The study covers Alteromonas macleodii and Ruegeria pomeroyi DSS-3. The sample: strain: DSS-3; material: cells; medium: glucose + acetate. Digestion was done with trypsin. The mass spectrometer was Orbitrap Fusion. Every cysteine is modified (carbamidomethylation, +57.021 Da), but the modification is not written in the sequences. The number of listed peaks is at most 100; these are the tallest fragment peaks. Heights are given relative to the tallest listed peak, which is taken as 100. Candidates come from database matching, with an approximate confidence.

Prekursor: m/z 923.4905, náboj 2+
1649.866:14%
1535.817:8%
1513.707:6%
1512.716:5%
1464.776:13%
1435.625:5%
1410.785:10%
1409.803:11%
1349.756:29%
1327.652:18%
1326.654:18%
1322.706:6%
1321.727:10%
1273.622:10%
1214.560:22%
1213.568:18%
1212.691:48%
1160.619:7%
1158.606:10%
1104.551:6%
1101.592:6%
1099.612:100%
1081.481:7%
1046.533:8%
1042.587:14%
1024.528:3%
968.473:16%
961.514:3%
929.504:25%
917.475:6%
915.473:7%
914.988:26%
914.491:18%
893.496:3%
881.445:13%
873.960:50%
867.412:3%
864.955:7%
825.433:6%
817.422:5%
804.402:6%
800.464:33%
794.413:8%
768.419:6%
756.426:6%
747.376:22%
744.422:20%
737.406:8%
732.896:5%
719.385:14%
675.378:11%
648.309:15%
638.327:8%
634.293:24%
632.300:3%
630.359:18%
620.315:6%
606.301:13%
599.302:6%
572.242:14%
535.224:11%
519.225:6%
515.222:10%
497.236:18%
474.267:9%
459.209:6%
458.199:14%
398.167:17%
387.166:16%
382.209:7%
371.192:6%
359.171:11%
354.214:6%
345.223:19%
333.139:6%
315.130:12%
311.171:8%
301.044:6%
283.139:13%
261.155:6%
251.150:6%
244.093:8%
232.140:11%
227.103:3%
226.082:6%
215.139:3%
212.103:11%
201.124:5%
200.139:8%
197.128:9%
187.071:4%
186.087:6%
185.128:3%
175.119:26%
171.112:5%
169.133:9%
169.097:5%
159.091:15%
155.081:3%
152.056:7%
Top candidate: VPNADHLGLEGLGVELGR (prob. 0.99)
Precursor mass error: -4.3 ppm | Share of listed intensity explained: 61% | Bonds covered: 15 of 17 | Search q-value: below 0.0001 | Observed mass: 1844.966 Da | Stretches of unproven order: G11-L12, G13-V14
Fragment assignments: 175.12 y1, 232.14 y2, 345.22 y3, 474.27 y4, 630.36 y6, 800.46 y8, 929.50 y9, 1042.59 y10, 1099.61 y11, 1212.69 y12, 1349.76 y13, 675.38 y13²⁺, 1464.78 y14, 732.90 y14²⁺, 1535.82 y15, 768.42 y15²⁺, 1649.87 y16, 825.43 y16²⁺, 873.96 y17²⁺, 197.13 b2, 311.17 b3, 382.21 b4, 497.24 b5, 634.29 b6, 747.38 b7, 804.40 b8, 917.48 b9, 1046.53 b10, 864.96 y17-H2O²⁺, 169.13 a2, 354.21 a4, 606.30 a6, 719.39 a7, 914.49 parent-H2O²⁺, 914.99 parent-NH3²⁺, 171.11 internal-LG, 186.09 internal-NA, 187.07 internal-AD, 212.10 internal-PN, 251.15 internal-HL, 283.14 internal-PNA, 398.17 internal-PNAD, 535.22 internal-PNADH, 648.31 internal-PNADHL